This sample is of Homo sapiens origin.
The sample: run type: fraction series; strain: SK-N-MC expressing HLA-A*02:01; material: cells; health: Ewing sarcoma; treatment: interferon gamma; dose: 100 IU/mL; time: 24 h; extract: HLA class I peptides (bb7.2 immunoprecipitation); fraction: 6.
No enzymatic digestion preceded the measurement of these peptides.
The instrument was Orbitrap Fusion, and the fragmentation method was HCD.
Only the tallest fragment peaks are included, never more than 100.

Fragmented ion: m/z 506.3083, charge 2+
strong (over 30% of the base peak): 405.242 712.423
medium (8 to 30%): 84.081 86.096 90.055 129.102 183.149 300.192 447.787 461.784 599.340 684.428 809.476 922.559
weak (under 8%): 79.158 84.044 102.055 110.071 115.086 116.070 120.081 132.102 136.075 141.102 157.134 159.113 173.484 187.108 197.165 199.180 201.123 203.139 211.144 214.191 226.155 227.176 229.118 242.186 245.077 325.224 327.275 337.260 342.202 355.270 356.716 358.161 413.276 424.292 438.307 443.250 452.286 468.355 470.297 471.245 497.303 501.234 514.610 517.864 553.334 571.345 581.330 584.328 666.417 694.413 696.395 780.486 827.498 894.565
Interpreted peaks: y1 = 90.055, y2 = 203.139, y3 = 300.192, y4 = 413.276, b2 = 242.186, b3 = 355.270, b4 = 470.297, b5 = 599.340, b6 = 712.423, b6^2+ = 356.716, b7 = 809.476, b7^2+ = 405.242, b8 = 922.559, b8^2+ = 461.784, b3-18 = 337.260, b4-18 = 452.286, b5-18 = 581.330, b6-18 = 694.413, a2 = 214.191, a3 = 327.275, a5 = 571.345, a6 = 684.428, a8 = 894.565, parent-18^2+ = 497.303, internal-LP-28 = 183.149, internal-LL-28 = 199.180, internal-LD-28 = 201.123, internal-LP = 211.144, internal-LL = 227.176, internal-LD = 229.118, internal-DE = 245.077, internal-LLD = 342.202, internal-LDE = 358.161, internal-LLDE = 471.245, imm E-18 = 84.044, imm K-17 = 84.081, imm L/I = 86.096, imm E = 102.055
Proposed peptides:
  KLLDELPIA (prob. 0.99)
Modified residues: none; Calculated monoisotopic mass: 1010.6012 Da; Precursor mass error: +0.8 ppm; Protein match: Ankyrin repeat and SOCS box protein 7 (ASB7, Q9H672); Residues: 296-304; Taxon: Homo sapiens; Neutral mass: 1010.602 Da